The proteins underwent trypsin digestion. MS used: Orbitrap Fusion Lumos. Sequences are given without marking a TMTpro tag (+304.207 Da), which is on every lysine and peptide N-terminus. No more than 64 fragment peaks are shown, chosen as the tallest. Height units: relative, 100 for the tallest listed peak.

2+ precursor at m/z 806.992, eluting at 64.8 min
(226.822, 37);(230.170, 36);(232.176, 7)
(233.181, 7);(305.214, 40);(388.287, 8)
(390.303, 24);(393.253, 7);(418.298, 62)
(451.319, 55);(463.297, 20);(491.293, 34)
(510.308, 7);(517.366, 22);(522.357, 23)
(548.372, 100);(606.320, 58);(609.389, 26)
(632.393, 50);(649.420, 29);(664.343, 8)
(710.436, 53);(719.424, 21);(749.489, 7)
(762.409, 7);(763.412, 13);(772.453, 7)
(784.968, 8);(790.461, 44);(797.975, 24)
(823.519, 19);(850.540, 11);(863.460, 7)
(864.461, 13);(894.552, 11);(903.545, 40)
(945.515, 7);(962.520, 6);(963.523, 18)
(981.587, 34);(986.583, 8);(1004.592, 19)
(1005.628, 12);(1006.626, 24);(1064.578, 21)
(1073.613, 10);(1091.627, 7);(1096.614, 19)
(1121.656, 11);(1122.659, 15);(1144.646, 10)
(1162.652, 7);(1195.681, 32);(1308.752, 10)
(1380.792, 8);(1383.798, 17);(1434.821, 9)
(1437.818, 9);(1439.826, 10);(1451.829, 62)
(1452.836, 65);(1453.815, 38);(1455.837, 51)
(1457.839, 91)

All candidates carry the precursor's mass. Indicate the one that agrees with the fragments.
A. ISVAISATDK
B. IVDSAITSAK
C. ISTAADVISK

Selected: B, IVDSAITSAK. Ion types: b and y; matched: 4 for A, 19 for B and 4 for C.

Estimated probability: 0.99
Interpreted peaks: 305.214 is whole tag | 390.303 is a_1 | 418.298 is b_1 | 451.319 is y_1 | 491.293 is y_7++ | 517.366 is b_2 | 522.357 is y_2 | 609.389 is y_3 | 632.393 is b_3 | 710.436 is y_4 | 719.424 is b_4 | 772.453 is b_5-H2O | 790.461 is b_5 | 823.519 is y_5 | 894.552 is y_6 | 903.545 is b_6 | 981.587 is y_7 | 986.583 is b_7-H2O | 1004.592 is b_7 | 1073.613 is b_8-H2O | 1091.627 is b_8 | 1096.614 is y_8 | 1144.646 is b_9-H2O | 1162.652 is b_9 | 1195.681 is y_9